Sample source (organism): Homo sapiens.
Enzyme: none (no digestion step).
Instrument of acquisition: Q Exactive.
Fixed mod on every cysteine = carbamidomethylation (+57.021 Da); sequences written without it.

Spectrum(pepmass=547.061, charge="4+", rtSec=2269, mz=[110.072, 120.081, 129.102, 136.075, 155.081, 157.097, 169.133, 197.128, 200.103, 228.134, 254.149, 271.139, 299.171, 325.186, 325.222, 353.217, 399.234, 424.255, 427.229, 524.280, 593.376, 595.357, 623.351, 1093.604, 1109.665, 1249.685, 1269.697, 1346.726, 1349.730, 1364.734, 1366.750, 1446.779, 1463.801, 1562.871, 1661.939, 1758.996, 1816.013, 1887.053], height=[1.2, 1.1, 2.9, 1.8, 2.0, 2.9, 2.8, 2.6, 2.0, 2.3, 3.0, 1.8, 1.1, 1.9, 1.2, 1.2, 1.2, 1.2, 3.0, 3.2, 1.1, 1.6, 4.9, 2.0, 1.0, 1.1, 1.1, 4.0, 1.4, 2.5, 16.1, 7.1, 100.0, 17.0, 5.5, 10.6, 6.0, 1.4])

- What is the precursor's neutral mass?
  That works out to 2184.215 Da: (m/z − 1.00728) × 4.

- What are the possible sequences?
  VGAAAGPVVPPCPGRIRHFKV
Conf.: 99%

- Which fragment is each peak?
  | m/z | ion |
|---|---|
| 1463.801 | y12 |
| 1562.871 | y13 |
| 1366.750 | y11 |
| 1758.996 | y15 |
| 1446.779 | y12-NH3 |
| 1816.013 | y16 |
| 1661.939 | y14 |
| 623.351 | b8 |
| 524.280 | b7 |
| 427.229 | b6 |
| 254.149 | GPV internal |
| 157.097 | b2 |
| 129.102 | a2 |
| 197.128 | y3 2+ |
| 228.134 | b3 |
| 200.103 | GAA internal |
| 155.081 | GP internal |
| 325.186 | AGPV internal |
| 271.139 | GAAA internal |
| 595.357 | a8 |
| 1887.053 | y17 |
| 1349.730 | y11-NH3 |
| 110.072 | imm H |
| 399.234 | a6 |
| 353.217 | GPVV internal |
| 120.081 | imm F |
| 299.171 | b4 |
| 1269.697 | y10 |
| 1109.665 | y9 |

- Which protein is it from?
  Alpha-2-HS-glycoprotein (AHSG, P02765), residues 347 to 367.